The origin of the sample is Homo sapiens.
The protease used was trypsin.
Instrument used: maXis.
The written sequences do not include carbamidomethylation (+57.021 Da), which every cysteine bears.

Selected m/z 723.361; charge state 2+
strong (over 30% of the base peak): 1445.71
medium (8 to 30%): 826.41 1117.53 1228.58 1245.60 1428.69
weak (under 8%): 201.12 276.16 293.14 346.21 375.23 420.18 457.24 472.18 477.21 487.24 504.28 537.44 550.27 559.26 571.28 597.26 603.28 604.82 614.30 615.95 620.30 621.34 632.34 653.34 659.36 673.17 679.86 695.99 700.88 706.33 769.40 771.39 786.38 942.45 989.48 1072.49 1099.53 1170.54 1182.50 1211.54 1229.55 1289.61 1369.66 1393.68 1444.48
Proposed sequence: SIQQYGHQEVTR
Match confidence: confident
Modified residues: none | Formula: C61H96N20O21 | Source protein: Fibronectin (FN1, P02751) | Location: 683-694 | Taxon: Homo sapiens | Precursor neutral mass: 1444.707 Da | Peptide ends: one end was not made by the enzyme | Residues whose order the peaks leave open: S1-I2, T11-R12
Peak annotations: {"y2+": 276.16, "y3+": 375.23, "y4+": 504.28, "y5+": 632.34, "y6+": 769.40, "y7+": 826.41, "y8+": 989.48, "y9+": 1117.53, "y10+": 1245.60, "b2+": 201.12, "b4+": 457.24, "b5+": 620.30, "b8+": 942.45, "b10+": 1170.54, "y9-H2O+": 1099.53, "y9-H2O++": 550.27, "y10-NH3+": 1228.58, "y10-H2O++": 614.30, "b5-NH3+": 603.28, "precursor+": 1445.71, "int. QQY": 420.18, "int. QQYG": 477.21}